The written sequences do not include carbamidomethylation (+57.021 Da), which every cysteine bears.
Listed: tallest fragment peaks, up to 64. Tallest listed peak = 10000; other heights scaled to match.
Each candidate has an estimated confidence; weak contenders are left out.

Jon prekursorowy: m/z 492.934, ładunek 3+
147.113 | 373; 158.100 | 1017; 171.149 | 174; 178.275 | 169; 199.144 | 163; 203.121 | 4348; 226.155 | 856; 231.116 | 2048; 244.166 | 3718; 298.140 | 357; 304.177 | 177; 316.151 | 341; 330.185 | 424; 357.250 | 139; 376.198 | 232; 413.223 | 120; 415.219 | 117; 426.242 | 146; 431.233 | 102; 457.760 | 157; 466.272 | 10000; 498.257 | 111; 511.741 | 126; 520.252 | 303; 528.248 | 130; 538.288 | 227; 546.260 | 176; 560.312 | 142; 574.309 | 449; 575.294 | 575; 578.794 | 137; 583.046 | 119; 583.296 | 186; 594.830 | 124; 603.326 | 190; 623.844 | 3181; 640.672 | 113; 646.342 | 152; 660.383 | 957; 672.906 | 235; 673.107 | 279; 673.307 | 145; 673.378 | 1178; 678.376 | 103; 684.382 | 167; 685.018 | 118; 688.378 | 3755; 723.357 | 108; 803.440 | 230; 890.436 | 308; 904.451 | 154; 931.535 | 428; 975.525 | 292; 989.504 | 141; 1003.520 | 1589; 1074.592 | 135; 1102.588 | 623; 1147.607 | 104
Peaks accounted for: {"y1": 147.11, "VV-CO internal": 171.15, "VV internal": 199.14, "a2": 203.12, "y2-H2O": 226.16, "b2": 231.12, "y2": 244.17, "VTD-H2O internal": 298.14, "VTD internal": 316.15, "b3": 330.19, "y3": 357.25, "b4-H2O": 413.22, "VVTD internal": 415.22, "b4": 431.23, "y8-NH3++": 457.76, "y8++": 466.27, "b5-H2O": 528.25, "b5": 546.26, "y10++": 574.31, "PRYSA internal": 575.29, "y11++": 623.84, "y12++": 673.38, "y6": 678.38, "PRYSAL internal": 688.38, "y8": 931.54, "y10": 1147.61}
Proposed peptide: MVVTDPRYSALPK
P(correct): 99%
Modifications: none
Formula: C66H109N17O19S
Calculated mass: 1475.7806 Da
Intensity explained: 79%
Backbone bonds with an ion: 9 of 12
Residues whose order the peaks leave open: P6-R7, Y8-A10

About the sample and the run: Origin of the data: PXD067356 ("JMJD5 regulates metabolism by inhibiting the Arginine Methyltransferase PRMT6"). The study covers Homo sapiens and Mus musculus. The study asks how the dioxygenase JMJD5 acts on its targets and identifies arginine hydroxylation of ISY1, which then inhibits PRMT6. These runs analyse ISY1 in the presence of wild-type or catalytically dead JMJD5, in triplicate, presumably to detect the JMJD5-dependent hydroxylation. Sample conditions: genotype: JMJD5 catalytically dead mutant. Proteolysis was carried out with trypsin. Mass spectrometer Orbitrap Fusion Lumos, fragmentation HCD.